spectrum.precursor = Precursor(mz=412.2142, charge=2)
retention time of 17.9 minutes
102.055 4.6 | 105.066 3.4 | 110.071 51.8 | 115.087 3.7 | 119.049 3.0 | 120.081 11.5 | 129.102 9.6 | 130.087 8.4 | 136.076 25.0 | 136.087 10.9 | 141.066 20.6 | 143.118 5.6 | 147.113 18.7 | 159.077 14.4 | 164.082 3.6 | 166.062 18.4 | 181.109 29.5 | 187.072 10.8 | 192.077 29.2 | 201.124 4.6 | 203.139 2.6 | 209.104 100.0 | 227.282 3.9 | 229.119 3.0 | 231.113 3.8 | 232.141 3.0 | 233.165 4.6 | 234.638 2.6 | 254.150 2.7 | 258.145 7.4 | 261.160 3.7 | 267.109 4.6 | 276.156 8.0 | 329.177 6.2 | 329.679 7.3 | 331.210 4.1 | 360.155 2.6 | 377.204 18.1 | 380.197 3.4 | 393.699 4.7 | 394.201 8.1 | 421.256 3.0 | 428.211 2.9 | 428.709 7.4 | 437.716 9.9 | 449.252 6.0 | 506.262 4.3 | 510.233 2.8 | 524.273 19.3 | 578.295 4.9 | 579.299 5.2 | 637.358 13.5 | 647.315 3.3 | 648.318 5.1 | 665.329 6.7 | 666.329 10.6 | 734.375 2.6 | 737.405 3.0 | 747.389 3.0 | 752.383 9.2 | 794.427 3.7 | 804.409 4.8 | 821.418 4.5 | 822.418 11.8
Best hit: ADLFTEK (prob. 99%)
Mods: none
Calculated mass: 822.4123 Da
Precursor mass error: +1.8 ppm
Share of listed intensity explained: 25%
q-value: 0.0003
Neutral mass: 822.414 Da
Stretches of unproven order: none
Identified fragments:
m/z 102.055: imm E
m/z 120.081: imm F
m/z 129.102: y1-H2O
m/z 130.087: y1-NH3
m/z 147.113: y1
m/z 159.077: a2
m/z 187.072: b2
m/z 258.145: y2-H2O
m/z 276.156: y2
m/z 377.204: y3
m/z 506.262: y4-H2O
m/z 524.273: y4
m/z 637.358: y5
m/z 734.375: y6-H2O
m/z 752.383: y6

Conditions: Proteins were cut into peptides with trypsin. The experiment used HCD for fragmentation.